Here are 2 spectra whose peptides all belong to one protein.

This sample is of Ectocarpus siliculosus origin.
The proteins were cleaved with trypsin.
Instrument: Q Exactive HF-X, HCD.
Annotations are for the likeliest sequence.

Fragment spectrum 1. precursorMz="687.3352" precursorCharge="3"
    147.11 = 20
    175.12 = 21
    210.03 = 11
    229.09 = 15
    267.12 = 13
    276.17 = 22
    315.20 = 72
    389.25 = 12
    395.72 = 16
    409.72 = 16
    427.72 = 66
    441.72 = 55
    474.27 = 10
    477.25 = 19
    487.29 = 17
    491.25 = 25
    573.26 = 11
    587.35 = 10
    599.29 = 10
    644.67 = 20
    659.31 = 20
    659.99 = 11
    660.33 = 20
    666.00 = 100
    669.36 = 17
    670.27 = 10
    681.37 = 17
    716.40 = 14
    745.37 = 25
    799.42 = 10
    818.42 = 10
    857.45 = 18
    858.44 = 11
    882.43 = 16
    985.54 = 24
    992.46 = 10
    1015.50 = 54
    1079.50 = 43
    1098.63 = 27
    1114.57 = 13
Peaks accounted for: 175.12: y1 +R, 474.27: y4 +ELG, 587.35: y5 +I, 716.40: y6 +E, 992.46: y8 +EM[Oxidation], 1079.50: y9 +S, 745.37: b6, 882.43: b7 +H, 441.72: b7++, 491.25: b8++ +V, 599.29: b10++ +SE, 1015.50: y9-CH4SO, 1114.57: y10-CH4SO, 681.37: b6-CH4SO, 818.42: b7-CH4SO, 666.00: precursor-CH4SO+++
Best match: LREAM[Oxidation]QHVSEM[Oxidation]EIELGR
How sure: firm, 99%
Could also be: none found

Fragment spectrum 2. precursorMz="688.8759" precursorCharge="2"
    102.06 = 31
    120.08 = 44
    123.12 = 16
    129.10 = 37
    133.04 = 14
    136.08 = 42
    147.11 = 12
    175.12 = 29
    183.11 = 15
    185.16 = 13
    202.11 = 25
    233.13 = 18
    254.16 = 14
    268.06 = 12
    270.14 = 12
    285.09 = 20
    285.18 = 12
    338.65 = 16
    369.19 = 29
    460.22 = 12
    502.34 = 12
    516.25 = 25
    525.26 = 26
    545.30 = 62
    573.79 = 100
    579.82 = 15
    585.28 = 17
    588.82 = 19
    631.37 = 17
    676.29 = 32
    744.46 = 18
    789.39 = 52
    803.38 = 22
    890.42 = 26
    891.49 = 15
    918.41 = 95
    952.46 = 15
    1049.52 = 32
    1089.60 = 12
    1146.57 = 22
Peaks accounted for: 175.12: y1 +R, 502.34: y4 +LLT, 631.37: y5 +E, 744.46: y6 +L, 891.49: y7 +M[Oxidation], 1089.60: y9 +PT, 545.30: y9++, 588.82: y10++ +S, 579.82: y10-H2O++, 183.11: b2-H2O, 270.14: b3-H2O, 102.06: E immonium
Best match: LSSPTM[Oxidation]LELLTR
How sure: firm, 99%
Could also be: none found

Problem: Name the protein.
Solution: Uncharacterized protein (Esi_0117_0062, D7FI52).

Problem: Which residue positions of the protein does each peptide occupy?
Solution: LREAMQHVSEMEIELGR (80-96), LSSPTMLELLTR (116-127).

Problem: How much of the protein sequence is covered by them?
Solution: 19% of the sequence (29 out of 156 residues).